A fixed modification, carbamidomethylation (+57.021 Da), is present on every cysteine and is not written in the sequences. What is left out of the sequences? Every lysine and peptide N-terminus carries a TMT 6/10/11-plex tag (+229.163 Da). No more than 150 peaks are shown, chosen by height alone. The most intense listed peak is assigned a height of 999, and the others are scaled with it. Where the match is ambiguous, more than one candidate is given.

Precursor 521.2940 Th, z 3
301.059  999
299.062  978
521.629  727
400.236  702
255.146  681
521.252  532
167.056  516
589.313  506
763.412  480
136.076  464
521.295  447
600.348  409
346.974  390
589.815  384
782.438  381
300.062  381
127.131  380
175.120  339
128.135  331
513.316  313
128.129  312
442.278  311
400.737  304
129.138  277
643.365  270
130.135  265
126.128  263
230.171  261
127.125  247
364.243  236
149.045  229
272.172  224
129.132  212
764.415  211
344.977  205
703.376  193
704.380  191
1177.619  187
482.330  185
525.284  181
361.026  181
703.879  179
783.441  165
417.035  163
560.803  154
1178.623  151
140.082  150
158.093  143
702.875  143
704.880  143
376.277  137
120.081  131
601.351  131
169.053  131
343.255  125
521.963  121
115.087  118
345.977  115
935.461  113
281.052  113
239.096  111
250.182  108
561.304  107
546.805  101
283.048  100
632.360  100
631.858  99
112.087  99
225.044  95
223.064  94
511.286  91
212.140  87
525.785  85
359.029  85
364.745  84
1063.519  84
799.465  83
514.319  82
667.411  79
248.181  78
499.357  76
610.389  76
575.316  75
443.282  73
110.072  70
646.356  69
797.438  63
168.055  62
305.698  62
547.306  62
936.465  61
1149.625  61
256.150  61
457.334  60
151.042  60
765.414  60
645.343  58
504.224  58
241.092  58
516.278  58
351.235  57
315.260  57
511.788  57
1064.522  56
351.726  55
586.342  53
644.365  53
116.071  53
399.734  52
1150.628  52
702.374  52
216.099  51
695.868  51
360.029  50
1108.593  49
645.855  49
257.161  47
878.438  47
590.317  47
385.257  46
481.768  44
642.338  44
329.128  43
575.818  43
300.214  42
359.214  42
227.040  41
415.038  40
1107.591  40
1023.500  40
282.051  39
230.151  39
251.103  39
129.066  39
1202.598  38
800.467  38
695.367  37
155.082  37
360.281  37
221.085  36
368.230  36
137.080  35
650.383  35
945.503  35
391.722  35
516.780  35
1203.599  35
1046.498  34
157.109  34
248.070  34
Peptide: IRQGN[Deamidated]YSAGLPR
Posterior probability: 99%
Competing matches: none
Chemical formula: C65[13C]4H113N20[15N]O20; Calculated mass: 1560.8575 Da; Protein's organism: Mus musculus; Neutral mass: 1560.860 Da; Stretches of unproven order: none
Ion assignments:
112.087,R-NH3 immonium
126.128,reporter ion
127.125,reporter ion
127.131,reporter ion
128.129,reporter ion
128.135,reporter ion
129.066,int. AG
129.132,reporter ion
129.138,reporter ion
130.135,reporter ion
136.076,Y immonium
137.080,Y immonium+i
157.109,y1-H2O
158.093,y1-NH3
175.120,y1
216.099,int. SAG
230.171,tag ion
250.182,b2^2
251.103,int. YS
255.146,y2-NH3
256.150,y2-NH3+i
257.161,y5^2
272.172,y2
305.698,b3-NH3^2
315.260,a1
343.255,b1
368.230,y3-NH3
385.257,y3
391.722,b5-NH3^2
400.236,b5^2
400.737,b5^2+i
442.278,y4
443.282,y4+i
481.768,b6^2
482.330,b2-NH3
499.357,b2
513.316,y5
514.319,y5+i
516.278,b7-H2O^2
516.780,b7-H2O^2+i
521.295,precursor^3
521.629,precursor^3+i
521.963,precursor^3+2i
525.284,b7^2
525.785,b7^2+i
560.803,b8^2
561.304,b8^2+i
589.313,b9^2
589.815,b9^2+i
590.317,b9^2+2i
600.348,y6
601.351,y6+i
610.389,b3-NH3
645.855,b10^2
646.356,b10^2+i
667.411,b4-NH3
763.412,y7
764.415,y7+i
765.414,y7+2i
782.438,b5-NH3
783.441,b5-NH3+i
799.465,b5
800.467,b5+i
878.438,y8
935.461,y9
936.465,y9+i
945.503,b6-NH3
1046.498,y10-NH3
1063.519,y10
1064.522,y10+i
1149.625,a9
1150.628,a9+i
1177.619,b9
1178.623,b9+i
1202.598,y11-NH3
1203.599,y11-NH3+i

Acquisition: Sample origin: Mus musculus. Conditions of this sample: strain: C57BL/6J; material: pancreatic islets.